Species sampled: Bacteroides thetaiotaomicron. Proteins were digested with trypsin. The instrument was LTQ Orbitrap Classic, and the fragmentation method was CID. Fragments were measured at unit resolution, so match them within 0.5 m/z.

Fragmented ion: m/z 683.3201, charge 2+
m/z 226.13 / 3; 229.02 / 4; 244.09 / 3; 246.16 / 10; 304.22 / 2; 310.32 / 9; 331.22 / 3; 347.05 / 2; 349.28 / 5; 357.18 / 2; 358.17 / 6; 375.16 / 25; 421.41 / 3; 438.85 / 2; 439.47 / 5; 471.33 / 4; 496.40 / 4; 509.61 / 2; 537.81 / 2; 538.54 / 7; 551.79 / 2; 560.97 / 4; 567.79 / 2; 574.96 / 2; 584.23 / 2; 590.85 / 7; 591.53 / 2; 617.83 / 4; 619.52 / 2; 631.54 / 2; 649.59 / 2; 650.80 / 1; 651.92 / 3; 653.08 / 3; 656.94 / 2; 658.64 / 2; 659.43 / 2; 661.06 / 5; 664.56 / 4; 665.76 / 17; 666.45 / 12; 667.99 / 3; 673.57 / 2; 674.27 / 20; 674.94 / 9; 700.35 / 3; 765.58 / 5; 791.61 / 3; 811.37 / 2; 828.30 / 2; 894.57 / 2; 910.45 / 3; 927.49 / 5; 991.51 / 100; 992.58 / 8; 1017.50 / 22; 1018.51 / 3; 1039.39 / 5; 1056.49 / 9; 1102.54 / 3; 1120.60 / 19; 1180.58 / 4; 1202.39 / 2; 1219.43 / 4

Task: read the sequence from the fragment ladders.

Precursor at m/z 683.3201 and 2+, hence neutral mass 1364.626 Da.

From the C-terminus, the y series, with water plus one proton (19.018) as its origin:
y2 310.32: +291.30 = possibly K/Q + Y (order not shown)
y4 538.54: +228.22 = possibly D + L/I, or E + V, or M + P, or N + N (order not shown)
y5 666.45: +127.91 = K/Q
y6 765.58: +99.13 = V
y8 991.51: +225.93 = possibly E + P, or L/I + L/I (order not shown)
y9 1120.60: +129.09 = E
Mass difference, last y ion to MH+: 245.03 = possibly M + N (order not shown)

Reading the b ions from the N-terminus, with a proton (1.007) as the start:
b2 246.16: +245.15 = possibly M + N (order not shown)
b3 375.16: +129.00 = E
b(n) 700.35: +325.19 = a gap of unknown composition
b(n) 927.49: +227.14 = possibly A + R, or K/Q + V, or L/I + N (order not shown)
b(n) 1056.49: +129.00 = E
b(n) 1219.43: +162.94 = Y
Gap from the last b ion to MH+ - H2O: 128.19 = K/Q

Across the two ladders, b 927.49 to the complement of y 538.54: 99.39 = V

These singly charged ions give only part of the sequence: (245.15 Da)E(225.93 Da)V(K/Q)VEY(K/Q).

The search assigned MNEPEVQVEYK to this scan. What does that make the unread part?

- MN: calculated 245.083, observed 245.15
- PE: calculated 226.095, observed 225.93
The peptide's calculated mass is 1364.628 Da.

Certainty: 0.99
Labelled peaks: 229.02 (b_2-17); 246.16 (b_2); 310.32 (y_2); 357.18 (b_3-18); 358.17 (b_3-17); 375.16 (b_3); 421.41 (y_3-18); 496.40 (y_8^2); 538.54 (y_4); 560.97 (y_9^2); 584.23 (b_5-17); 617.83 (y_10^2); 666.45 (y_5); 674.27 (precursor-18^2); 700.35 (b_6); 765.58 (y_6); 910.45 (b_8-17); 927.49 (b_8); 991.51 (y_8); 992.58 (y_8 isotope); 1039.39 (b_9-17); 1056.49 (b_9); 1102.54 (y_9-18); 1120.60 (y_9); 1219.43 (b_10)